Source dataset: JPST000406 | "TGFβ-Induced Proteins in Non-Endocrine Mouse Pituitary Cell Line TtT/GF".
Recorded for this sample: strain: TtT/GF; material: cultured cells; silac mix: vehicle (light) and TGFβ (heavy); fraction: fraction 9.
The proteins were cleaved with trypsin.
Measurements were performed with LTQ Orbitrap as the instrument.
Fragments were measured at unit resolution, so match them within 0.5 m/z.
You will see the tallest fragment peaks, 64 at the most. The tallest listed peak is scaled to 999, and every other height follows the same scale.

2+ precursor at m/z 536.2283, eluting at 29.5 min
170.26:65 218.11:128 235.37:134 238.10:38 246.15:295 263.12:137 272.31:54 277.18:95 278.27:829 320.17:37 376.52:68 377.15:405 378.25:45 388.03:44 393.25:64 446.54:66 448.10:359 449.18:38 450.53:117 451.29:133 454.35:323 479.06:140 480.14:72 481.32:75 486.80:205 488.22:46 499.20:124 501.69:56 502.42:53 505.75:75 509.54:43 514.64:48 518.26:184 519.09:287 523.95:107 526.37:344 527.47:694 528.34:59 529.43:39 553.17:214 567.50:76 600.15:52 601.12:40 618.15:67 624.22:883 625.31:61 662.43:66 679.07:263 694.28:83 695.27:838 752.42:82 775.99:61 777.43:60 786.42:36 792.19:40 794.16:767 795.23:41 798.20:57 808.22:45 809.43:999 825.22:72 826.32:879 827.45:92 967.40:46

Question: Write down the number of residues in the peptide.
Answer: It contains 9 residues.

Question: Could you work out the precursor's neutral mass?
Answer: 1070.442 Da. Working: subtract the proton mass 1.00728 from the m/z, then multiply by 2.

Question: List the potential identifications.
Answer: NMMAAC(+57.02)DPR(+6.02)
Estimated probability: 0.99
Other contenders: none in contention

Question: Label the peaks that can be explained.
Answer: 218.11 = a2 | 246.15 = b2 | 277.18 = y4++ | 278.27 = y2 | 377.15 = b3 | 378.25 = b3 isotope | 393.25 = y3 | 448.10 = b4 | 449.18 = b4 isotope | 479.06 = y8++ | 519.09 = b5 | 527.47 = prec-H2O++ | 553.17 = y4 | 624.22 = y5 | 625.31 = y5 isotope | 679.07 = b6 | 695.27 = y6 | 794.16 = b7 | 795.23 = b7 isotope | 808.22 = y7-H2O | 826.32 = y7 | 827.45 = y7 isotope

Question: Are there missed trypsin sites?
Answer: Zero.

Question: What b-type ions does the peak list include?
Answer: b2, b3, b4, b5, b6 and b7.

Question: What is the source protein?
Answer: Tubulin beta-3 chain (Tubb3, Q9ERD7), residues 298 to 306 (other genes whose proteins hold it: 6).